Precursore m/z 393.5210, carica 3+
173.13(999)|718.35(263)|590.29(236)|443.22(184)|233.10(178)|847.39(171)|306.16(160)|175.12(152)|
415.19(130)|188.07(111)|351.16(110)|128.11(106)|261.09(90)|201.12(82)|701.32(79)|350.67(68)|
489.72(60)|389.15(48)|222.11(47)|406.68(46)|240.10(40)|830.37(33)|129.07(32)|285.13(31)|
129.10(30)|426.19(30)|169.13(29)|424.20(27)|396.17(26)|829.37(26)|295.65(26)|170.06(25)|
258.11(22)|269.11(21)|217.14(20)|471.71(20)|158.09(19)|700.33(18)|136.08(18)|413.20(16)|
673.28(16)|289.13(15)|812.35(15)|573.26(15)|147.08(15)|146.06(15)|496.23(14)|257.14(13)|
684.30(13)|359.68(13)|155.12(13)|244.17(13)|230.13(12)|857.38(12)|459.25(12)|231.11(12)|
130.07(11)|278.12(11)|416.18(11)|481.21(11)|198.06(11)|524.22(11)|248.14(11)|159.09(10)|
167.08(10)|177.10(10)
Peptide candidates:
1. SIMEQFHMR (near certain)
Cleavages seen: 7 of 8; Precursor neutral mass: 1177.541 Da; Termini: one end was not made by the enzyme; Order not shown by the fragments: S1-I2
Peak annotations:
158.09	y1-NH3
173.13	a2
175.12	y1
201.12	b2
222.11	y3^2+
233.10	int(ME-CO)
240.10	int(EQ-H2O)
257.14	int(FH-CO)
258.11	int(EQ)
261.09	int(ME)
269.11	int(HM)
285.13	int(FH)
289.13	y2-NH3
295.65	y4^2+
306.16	y2
351.16	y5-NH3^2+
359.68	y5^2+
389.15	int(MEQ)
413.20	int(QFH)
415.19	y6-H2O^2+
424.20	y6^2+
426.19	y3-NH3
443.22	y3
481.21	y7-NH3^2+
489.72	y7^2+
573.26	y4-NH3
590.29	y4
701.32	y5-NH3
718.35	y5
829.37	y6-H2O
830.37	y6-NH3
847.39	y6

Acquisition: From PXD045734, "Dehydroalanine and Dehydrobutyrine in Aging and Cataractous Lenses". This sample is of Homo sapiens origin. Protease for the digest: trypsin. Fragment spectra were generated by HCD and measured on Q Exactive.